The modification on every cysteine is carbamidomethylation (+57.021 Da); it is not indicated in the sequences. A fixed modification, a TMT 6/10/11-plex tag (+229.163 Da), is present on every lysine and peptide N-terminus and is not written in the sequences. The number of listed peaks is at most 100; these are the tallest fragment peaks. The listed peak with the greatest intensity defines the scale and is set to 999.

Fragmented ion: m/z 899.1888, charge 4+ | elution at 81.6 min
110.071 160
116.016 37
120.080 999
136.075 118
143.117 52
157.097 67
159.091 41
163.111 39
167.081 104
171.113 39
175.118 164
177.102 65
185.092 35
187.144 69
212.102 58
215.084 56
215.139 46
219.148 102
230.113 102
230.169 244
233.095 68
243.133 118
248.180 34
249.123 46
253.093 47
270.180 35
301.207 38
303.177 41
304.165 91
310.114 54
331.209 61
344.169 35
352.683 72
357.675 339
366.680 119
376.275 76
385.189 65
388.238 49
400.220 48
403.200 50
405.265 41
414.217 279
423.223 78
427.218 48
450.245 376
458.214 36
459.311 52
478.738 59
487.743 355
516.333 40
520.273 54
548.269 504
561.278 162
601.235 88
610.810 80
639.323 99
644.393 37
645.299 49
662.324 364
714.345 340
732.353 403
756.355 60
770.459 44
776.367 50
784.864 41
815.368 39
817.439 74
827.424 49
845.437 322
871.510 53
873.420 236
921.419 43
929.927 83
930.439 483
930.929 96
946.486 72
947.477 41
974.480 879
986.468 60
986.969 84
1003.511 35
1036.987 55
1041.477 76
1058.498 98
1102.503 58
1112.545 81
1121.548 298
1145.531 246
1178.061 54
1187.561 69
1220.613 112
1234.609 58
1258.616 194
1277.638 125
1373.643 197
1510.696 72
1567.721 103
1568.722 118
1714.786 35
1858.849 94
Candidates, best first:
1. ASCPSLEFVGLMTIGSFGHDLSQGPNPDFQR (confidence 0.99)
Mods: only the fixed ones
Formula: C155[13C]4H242N41[15N]O49S2
Matched intensity: 73%
Backbone bonds with an ion: 27 of 30
From protein: Pyridoxal phosphate homeostasis protein (Plpbp, Q9Z2Y8)
Protein's organism: Mus musculus
Observed mass: 3592.726 Da
Explained peaks: 175.118 y1 +R | 303.177 y2 +Q | 450.245 y3 +F | 662.324 y5 +PD | 776.367 y6 +N | 873.420 y7 +P | 930.439 y8 +G | 1058.498 y9 +Q | 1145.531 y10 +S | 1258.616 y11 +L | 1373.643 y12 +D | 1510.696 y13 +H | 1567.721 y14 +G | 1714.786 y15 +F | 1858.849 y17 +GS | 929.927 y17++ | 986.468 y18++ +I | 1036.987 y19++ +T | 1102.503 y20++ +M | 1187.561 y22++ +GL | 301.207 b1 +A | 388.238 b2 +S | 548.269 b3 +C | 732.353 b5 +PS | 845.437 b6 +L | 974.480 b7 +E | 1121.548 b8 +F | 1220.613 b9 +V | 1277.638 b10 +G | 645.299 y5-NH3 | 1041.477 y9-NH3 | 921.419 y17-NH3++ | 714.345 b5-H2O | 827.424 b6-H2O | 520.273 a3 | 817.439 a6 | 946.486 a7 | 143.117 int(GL-CO) | 157.097 int(VG) | 167.081 int(PS-H2O) | 171.113 int(GL) | 185.092 int(PS) | 187.144 int(TI-CO) | 212.102 int(PN) | 215.084 int(MT-H2O) | 215.139 int(TI) | 233.095 int(MT) | 243.133 int(LE) | 253.093 int(HD) | 270.180 int(VGL) | 304.165 int(FVG) | 310.114 int(GHD) | 403.200 int(GLMT) | 427.218 int(PSLE) | 110.071 H immonium | 120.080 F immonium | 230.169 tag ion | 986.969 y18++ iso1 | 1568.722 y14 iso1

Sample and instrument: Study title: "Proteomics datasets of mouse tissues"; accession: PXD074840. The sample was sourced from Mus musculus. The protease here was trypsin. MS2 spectra: HCD, acquired on Orbitrap Exploris 240.